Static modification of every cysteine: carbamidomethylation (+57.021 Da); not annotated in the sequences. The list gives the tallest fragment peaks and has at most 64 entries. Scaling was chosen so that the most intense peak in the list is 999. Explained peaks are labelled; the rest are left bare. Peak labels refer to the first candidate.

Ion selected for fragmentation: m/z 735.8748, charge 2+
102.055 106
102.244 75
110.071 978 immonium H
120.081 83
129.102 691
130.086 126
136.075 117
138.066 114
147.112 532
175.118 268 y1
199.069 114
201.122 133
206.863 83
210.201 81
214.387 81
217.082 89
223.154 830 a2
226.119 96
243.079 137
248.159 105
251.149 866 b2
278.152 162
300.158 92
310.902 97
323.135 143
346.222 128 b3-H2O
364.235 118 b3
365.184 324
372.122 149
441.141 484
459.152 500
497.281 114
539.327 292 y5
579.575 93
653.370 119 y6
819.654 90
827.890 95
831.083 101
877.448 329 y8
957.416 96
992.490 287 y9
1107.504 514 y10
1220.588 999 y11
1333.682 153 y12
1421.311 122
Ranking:
* HLIDDSHNPGPIR	0.99
Modifications: none; Error: -1.7 ppm; Protein match: ECE (MEDL_6329, A0A8S3QAV0); Residues: 572-584; Organism: Mytilus edulis; Neutral mass: 1469.735 Da; Residues the ladder does not order: S6-H7, P9-I12

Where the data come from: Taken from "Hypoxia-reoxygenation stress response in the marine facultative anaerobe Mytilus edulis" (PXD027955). The sample is from Mytilus edulis. Recorded for this sample: material: digestive gland mitochondria; extract: phosphoprotein enrichment; treatment: normoxic control. Proteolysis was carried out with trypsin. The mass spectrometer was Q Exactive.